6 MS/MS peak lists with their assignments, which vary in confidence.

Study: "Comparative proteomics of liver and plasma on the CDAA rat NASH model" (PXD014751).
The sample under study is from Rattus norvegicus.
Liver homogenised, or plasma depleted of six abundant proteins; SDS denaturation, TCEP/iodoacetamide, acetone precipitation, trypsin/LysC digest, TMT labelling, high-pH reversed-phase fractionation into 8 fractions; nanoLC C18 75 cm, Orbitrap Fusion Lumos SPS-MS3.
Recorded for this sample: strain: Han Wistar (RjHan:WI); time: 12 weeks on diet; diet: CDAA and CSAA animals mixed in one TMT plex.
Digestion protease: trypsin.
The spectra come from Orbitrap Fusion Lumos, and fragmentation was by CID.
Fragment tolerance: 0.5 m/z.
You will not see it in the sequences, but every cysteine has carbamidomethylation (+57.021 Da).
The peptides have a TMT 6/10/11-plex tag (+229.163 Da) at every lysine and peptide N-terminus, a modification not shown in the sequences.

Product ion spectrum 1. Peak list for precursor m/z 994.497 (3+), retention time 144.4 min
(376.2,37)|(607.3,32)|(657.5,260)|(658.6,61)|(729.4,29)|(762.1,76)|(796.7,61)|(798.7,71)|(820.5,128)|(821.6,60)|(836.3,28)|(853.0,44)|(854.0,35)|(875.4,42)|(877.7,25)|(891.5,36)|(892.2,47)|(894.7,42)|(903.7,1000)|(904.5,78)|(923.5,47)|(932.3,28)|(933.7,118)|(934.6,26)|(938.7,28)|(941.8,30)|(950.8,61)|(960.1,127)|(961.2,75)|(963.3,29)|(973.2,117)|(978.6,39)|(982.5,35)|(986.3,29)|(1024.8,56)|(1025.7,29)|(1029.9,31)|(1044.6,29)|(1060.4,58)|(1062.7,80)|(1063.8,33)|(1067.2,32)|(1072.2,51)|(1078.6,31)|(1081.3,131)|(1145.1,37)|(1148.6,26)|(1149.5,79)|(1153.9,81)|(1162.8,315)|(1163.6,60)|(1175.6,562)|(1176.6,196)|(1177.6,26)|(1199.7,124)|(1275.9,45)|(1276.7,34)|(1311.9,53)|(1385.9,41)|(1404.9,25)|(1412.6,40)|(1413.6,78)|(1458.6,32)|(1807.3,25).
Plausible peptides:
1. EWGYASHN(deam)GPEHWHELYPIAK as its M+1 isotope - 90%
Modified residues: deamidation on N8
Calculated monoisotopic mass: 2979.4710 Da
Protein match: Carbonic anhydrase 3 (Ca3, P14141)
Ion assignments:
* 376.2 = y1
* 657.5 = y4
* 820.5 = y5
* 933.7 = y6
* 1062.7 = y7
* 1199.7 = y8
* 762.1 = y10²⁺
* 903.7 = y13²⁺
* 836.3 = b5
* 923.5 = b6
* 1060.4 = b7
* 1175.6 = b8
* 1458.6 = b11
* 891.5 = b13²⁺
* 960.1 = b14²⁺
* 1081.3 = b16²⁺
* 1162.8 = b17²⁺
* 1044.6 = y7-H2O
* 1153.9 = b17-H2O²⁺ or b17-NH3²⁺
* 658.6 = y4 iso1
* 821.6 = y5 iso1
* 934.6 = y6 iso1
* 1063.8 = y7 iso1
* 1176.6 = b8 iso1

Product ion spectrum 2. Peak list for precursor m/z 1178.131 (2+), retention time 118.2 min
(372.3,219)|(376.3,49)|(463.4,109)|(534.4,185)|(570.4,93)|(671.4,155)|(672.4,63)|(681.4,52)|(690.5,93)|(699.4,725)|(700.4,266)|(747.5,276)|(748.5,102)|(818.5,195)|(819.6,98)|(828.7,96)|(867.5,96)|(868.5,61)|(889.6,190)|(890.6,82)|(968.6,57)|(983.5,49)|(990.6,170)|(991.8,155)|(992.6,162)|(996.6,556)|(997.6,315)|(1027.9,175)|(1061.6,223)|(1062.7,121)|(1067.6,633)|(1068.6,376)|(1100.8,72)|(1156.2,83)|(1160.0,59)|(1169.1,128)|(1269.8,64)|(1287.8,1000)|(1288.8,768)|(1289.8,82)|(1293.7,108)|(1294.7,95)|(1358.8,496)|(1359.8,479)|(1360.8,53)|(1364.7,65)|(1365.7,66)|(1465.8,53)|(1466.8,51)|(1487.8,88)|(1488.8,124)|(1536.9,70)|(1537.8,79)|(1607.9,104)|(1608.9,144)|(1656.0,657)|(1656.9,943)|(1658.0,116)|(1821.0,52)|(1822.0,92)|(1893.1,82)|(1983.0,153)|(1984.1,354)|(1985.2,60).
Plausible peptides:
1. AAPTEPAEAPEATAAGGVASK as its M+1 isotope - 99%
Modified residues: only the fixed ones
Calculated monoisotopic mass: 2353.2531 Da
Protein match: Triokinase/FMN cyclase (Tkfc, Q4KLZ6)
Ion assignments:
* 376.3 = y1
* 463.4 = y2
* 534.4 = y3
* 690.5 = y5
* 747.5 = y6
* 818.5 = y7
* 889.6 = y8
* 990.6 = y9
* 1061.6 = y10
* 1287.8 = y12
* 1358.8 = y13
* 1487.8 = y14
* 1656.0 = y16
* 828.7 = y16²⁺
* 1983.0 = y19
* 372.3 = b2
* 570.4 = b4
* 699.4 = b5
* 867.5 = b7
* 996.6 = b8
* 1067.6 = b9
* 1293.7 = b11
* 1364.7 = b12
* 1465.8 = b13
* 1536.9 = b14
* 1607.9 = b15
* 1821.0 = b18
* 1269.8 = y12-H2O
* 681.4 = b5-H2O
* 671.4 = a5
* 968.6 = a8
* 700.4 = b5 iso1
* 748.5 = y6 iso1
* 819.6 = y7 iso1
* 868.5 = b7 iso1
* 890.6 = y8 iso1
* 997.6 = b8 iso1
* 1062.7 = y10 iso1
* 1068.6 = b9 iso1
* 1288.8 = y12 iso1
* 1294.7 = b11 iso1
* 1359.8 = y13 iso1
* 1365.7 = b12 iso1
* 1466.8 = b13 iso1
* 1537.8 = b14 iso1

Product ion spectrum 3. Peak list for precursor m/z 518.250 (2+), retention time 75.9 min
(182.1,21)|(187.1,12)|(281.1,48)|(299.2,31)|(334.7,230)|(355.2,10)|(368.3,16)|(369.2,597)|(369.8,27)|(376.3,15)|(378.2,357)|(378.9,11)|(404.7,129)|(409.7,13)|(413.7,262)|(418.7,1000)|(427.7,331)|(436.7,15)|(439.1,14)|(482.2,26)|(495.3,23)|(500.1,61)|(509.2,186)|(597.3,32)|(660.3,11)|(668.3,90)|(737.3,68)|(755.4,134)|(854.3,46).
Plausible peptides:
1. DHDASVY - 98%
Modified residues: only the fixed ones
Calculated monoisotopic mass: 1034.4872 Da
Protein match: Sarcosine dehydrogenase, mitochondrial (Sardh, Q64380)
Ion assignments:
* 182.1 = y1
* 281.1 = y2
* 482.2 = b2
* 597.3 = b3
* 668.3 = b4
* 334.7 = b4²⁺
* 755.4 = b5
* 378.2 = b5²⁺
* 854.3 = b6
* 427.7 = b6²⁺
* 737.3 = b5-H2O
* 369.2 = b5-H2O²⁺
* 418.7 = b6-H2O²⁺
* 509.2 = precursor-H2O²⁺

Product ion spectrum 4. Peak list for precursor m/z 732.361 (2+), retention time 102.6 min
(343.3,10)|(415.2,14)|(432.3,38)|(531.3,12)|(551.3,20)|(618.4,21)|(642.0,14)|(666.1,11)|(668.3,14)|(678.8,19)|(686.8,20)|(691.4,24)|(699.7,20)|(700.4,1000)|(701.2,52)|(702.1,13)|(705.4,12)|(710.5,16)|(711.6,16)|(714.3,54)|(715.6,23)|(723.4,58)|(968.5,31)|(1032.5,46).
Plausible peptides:
1. SDVSPM(ox)GLPCR - 75%
Ion assignments:
* 531.3 = b3
* 618.4 = b4
* 715.6 = b5
* 723.4 = precursor-H2O²⁺

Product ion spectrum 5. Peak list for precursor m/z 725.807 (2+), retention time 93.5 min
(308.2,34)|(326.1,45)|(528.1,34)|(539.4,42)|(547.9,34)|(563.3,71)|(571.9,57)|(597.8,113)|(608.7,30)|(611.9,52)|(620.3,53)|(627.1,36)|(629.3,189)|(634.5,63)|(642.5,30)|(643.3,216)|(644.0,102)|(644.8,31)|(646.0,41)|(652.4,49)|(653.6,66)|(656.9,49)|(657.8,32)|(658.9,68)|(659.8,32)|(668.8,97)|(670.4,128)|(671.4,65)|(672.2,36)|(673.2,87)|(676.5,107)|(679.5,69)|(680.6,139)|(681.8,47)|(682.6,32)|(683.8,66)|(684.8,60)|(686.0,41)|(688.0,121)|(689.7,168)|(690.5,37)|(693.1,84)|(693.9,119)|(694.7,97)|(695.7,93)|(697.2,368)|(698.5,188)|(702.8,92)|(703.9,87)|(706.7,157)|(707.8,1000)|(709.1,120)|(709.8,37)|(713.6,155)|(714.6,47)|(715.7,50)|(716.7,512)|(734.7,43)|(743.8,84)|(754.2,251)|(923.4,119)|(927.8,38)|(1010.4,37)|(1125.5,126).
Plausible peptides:
1. GHDGTPESDCF - 99%
Modified residues: only the fixed ones
Calculated monoisotopic mass: 1449.6033 Da
Ion assignments:
* 326.1 = y2
* 528.1 = y4
* 754.2 = y6
* 539.4 = b3
* 697.2 = b5
* 923.4 = b7
* 1010.4 = b8
* 1125.5 = b9
* 643.3 = b10²⁺
* 716.7 = precursor-H2O²⁺

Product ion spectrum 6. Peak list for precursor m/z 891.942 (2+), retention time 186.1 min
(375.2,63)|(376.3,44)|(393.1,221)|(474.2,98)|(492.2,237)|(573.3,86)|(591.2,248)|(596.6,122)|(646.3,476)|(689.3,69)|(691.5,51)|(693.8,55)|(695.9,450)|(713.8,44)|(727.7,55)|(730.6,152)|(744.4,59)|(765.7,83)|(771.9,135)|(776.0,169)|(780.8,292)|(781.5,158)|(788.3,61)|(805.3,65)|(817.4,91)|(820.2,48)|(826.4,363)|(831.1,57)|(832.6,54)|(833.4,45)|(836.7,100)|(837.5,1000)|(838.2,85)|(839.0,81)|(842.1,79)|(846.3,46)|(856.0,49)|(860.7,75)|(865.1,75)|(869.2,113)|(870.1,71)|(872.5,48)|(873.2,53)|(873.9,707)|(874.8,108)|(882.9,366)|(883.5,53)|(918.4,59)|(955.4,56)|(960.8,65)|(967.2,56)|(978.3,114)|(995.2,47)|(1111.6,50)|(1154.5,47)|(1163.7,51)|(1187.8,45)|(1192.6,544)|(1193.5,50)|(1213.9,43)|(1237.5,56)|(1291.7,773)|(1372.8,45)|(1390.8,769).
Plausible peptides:
1. QLADSSM(ox)DVVVCTL - 90%
Modified residues: oxidation on M7
Calculated monoisotopic mass: 1781.8742 Da
Protein match: Thiol S-methyltransferase TMT1B (Tmt1b, Q562C4)
Ion assignments:
* 393.1 = y3
* 492.2 = y4
* 591.2 = y5
* 805.3 = y7
* 744.4 = b5
* 978.3 = b7
* 1192.6 = b9
* 1291.7 = b10
* 1390.8 = b11
* 375.2 = y3-H2O
* 474.2 = y4-H2O
* 573.3 = y5-H2O
* 1372.8 = b11-H2O
* 882.9 = precursor-H2O²⁺
* 1193.5 = b9 iso1